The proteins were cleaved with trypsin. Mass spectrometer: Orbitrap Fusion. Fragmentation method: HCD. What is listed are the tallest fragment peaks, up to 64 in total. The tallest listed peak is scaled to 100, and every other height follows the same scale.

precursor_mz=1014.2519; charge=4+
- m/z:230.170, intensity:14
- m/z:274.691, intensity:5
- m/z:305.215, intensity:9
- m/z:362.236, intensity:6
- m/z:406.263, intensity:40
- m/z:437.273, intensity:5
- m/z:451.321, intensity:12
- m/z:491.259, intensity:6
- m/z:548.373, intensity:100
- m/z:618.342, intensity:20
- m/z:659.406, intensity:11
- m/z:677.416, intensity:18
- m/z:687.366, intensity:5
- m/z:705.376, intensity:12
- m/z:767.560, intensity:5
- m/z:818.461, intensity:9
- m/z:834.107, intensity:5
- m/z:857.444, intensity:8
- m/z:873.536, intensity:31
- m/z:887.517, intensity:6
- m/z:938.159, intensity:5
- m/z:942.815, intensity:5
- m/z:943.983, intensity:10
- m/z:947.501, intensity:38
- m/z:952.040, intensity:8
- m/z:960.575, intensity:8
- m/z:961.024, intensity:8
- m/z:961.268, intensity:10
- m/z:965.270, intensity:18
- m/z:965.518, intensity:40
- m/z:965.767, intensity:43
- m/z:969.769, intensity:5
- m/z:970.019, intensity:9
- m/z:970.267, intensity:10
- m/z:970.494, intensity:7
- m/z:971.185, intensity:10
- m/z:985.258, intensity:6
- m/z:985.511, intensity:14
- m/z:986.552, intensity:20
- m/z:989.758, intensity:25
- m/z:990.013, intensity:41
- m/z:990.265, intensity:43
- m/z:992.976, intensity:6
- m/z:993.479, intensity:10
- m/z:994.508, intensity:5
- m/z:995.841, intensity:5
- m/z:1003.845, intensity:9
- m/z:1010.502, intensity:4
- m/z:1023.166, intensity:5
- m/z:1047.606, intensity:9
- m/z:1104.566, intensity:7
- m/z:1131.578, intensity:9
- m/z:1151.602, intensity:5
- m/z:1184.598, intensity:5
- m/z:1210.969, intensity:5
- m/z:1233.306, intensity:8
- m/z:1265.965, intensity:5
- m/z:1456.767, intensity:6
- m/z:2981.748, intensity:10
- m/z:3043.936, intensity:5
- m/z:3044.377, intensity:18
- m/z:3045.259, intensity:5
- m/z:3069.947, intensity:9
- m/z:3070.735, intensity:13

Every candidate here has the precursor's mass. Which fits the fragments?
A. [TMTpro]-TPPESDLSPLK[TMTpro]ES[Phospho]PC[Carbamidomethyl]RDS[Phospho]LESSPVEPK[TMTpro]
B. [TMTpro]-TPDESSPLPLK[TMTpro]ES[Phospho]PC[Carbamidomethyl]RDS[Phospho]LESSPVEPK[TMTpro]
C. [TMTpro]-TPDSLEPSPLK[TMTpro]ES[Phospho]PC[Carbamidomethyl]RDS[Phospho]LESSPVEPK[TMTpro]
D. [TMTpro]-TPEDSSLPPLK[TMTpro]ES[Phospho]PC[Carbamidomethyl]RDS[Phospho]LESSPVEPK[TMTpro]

[TMTpro]-TPDSLEPSPLK[TMTpro]ES[Phospho]PC[Carbamidomethyl]RDS[Phospho]LESSPVEPK[TMTpro], candidate C.

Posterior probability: 95%
Fragment annotation:
* 451.321 = y1
* 548.373 = y2
* 274.691 = y2(2+)
* 677.416 = y3
* 873.536 = y5
* 437.273 = y5(2+)
* 960.575 = y6
* 1047.606 = y7
* 992.976 = y14(2+)
* 406.263 = b1
* 618.342 = b3
* 705.376 = b4
* 818.461 = b5
* 947.501 = b6
* 1131.578 = b8
* 887.517 = b11(2+)
* 952.040 = b12(2+)
* 659.406 = y3-18
* 943.983 = y14-98(2+)
* 687.366 = b4-18
* 986.552 = b13-98(2+)
* 989.758 = precursor-98(4+)
* 305.215 = tag ion
* 990.013 = precursor-98(4+) M+1
* 990.265 = precursor-98(4+) M+2
* 993.479 = y14(2+) M+1